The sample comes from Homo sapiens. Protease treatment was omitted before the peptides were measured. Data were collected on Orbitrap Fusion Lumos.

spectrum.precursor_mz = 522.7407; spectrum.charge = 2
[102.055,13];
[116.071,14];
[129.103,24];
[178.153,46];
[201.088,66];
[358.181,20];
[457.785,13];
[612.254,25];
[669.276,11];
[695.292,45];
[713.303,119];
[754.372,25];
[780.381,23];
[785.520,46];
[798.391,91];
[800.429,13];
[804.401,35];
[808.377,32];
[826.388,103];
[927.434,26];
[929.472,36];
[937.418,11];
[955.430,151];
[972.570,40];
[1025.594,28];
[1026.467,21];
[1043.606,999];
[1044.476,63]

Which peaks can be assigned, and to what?
y7: 804.401
b5: 612.254
b6: 713.303
b7: 826.388
b8: 955.430
y2-H2O: 201.088
b6-H2O: 695.292
b7-H2O: 808.377
b8-H2O: 937.418
a7: 798.391
a8: 927.434
precursor: 1044.476
E immonium: 102.055

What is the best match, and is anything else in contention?
[-17.0265]-QEPHHTLEA (0.99)

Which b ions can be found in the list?
b5, b6, b7 and b8.

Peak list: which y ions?
y7.

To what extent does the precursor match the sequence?
Computed m/z 522.7409, giving -0.4 ppm error.

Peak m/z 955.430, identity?
m/z 955.430 = b8; the first 8 residues (QEPHHTLE), charge 1+.